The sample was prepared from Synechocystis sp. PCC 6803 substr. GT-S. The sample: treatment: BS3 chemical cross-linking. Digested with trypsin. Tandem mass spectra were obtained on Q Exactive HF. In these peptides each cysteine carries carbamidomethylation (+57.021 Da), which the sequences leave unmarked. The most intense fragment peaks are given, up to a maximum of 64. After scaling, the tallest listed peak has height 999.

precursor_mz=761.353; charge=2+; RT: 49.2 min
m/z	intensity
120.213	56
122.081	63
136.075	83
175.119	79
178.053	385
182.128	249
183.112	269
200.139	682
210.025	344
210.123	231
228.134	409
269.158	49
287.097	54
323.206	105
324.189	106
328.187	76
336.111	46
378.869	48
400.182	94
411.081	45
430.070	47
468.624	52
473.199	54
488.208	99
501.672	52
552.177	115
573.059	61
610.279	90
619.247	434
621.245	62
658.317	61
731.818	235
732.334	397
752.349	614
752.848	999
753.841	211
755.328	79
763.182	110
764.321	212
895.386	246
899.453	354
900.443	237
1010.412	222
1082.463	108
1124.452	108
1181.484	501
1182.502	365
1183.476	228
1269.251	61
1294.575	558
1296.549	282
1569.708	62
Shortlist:
- QVLGNDYIMD[-18.0106]SER [55%]
- QVLGNDYIMDS[-18.0106]ER [20%]
- QVLGNDYIMDSE[-18.0106]R [15%]
The fragments leave the site open.
Species: Synechocystis sp.
Matched peaks (top candidate):
175.119: y1 +R
488.208: y4 +D[-18.0106]SE
619.247: y5 +M
732.334: y6 +I
895.386: y7 +Y
1010.412: y8 +D
1124.452: y9 +N
1181.484: y10 +G
1294.575: y11 +L
228.134: b2 +QV
210.123: b2-H2O
323.206: b3-H2O
324.189: b3-NH3
610.279: b6-NH3
200.139: a2
752.349: precursor-H2O++
752.848: precursor-NH3++
287.097: GND internal
400.182: LGND internal
136.075: immonium Y